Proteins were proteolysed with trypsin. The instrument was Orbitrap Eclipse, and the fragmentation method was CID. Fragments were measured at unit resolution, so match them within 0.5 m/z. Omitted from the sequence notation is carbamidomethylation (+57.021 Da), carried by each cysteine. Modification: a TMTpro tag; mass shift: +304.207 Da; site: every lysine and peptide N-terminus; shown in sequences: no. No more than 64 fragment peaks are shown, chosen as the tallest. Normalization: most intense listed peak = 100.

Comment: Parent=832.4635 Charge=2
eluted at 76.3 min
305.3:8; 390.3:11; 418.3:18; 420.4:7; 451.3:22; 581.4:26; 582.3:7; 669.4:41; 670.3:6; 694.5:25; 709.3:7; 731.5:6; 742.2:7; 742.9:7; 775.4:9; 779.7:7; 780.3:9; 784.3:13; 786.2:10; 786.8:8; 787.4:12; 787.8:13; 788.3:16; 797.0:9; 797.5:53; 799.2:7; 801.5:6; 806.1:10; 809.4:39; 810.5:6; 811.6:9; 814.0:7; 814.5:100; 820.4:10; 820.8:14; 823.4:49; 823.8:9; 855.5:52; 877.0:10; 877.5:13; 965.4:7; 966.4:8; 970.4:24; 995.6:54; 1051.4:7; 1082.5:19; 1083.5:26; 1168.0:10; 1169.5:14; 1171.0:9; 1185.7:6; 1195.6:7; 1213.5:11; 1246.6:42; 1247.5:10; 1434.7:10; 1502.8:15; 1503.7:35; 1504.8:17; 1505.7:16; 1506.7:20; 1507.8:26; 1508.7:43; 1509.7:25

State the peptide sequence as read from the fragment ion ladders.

The 2+ precursor at m/z 832.4635 corresponds to a neutral mass of 1662.912 Da.

y ions, from the C-terminus, starting at water plus a proton (19.018):
y1 451.3: +432.3 = K(+304.21)
y3 669.4: +218.1 = a gap that fits A + F, or A + M(+15.99), or M + S (order open)
y4 784.3: +114.9 = D
y5 855.5: +71.2 = A
y6 970.4: +114.9 = D
y7 1083.5: +113.1 = L/I
y8 1246.6: +163.1 = Y
Last y ion to MH+: 417.3 = L/I with the terminal +304.21

Take a proton (1.007) as the start and read the b series from the N-terminus:
b1 418.3: +417.3 = L/I with the terminal +304.21
b2 581.4: +163.1 = Y
b3 694.5: +113.1 = L/I
b4 809.4: +114.9 = D
b? 995.6: +186.2 = a gap that fits W, or A + D, or E + G, or S + V (order open)
b? 1082.5: +86.9 = S
b? 1213.5: +131.0 = M
What remains between the final b ion and the whole peptide (MH+, less water)? 432.4 = K(+304.21)

We match the spectrum to LYIDADSMK, calculated mass 1662.915 Da. Telling L from I takes more than these masses.

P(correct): 99%
Interpreted peaks: 451.3: y1, 669.4: y3, 784.3: y4, 855.5: y5, 970.4: y6, 1083.5: y7, 1246.6: y8, 418.3: b1, 581.4: b2, 694.5: b3, 809.4: b4, 995.6: b6, 1082.5: b7, 1213.5: b8, 1195.6: b8-H2O, 390.3: a1, 1185.7: a8, 823.4: parent-H2O²⁺, 670.3: y3 isotope, 810.5: b4 isotope, 1247.5: y8 isotope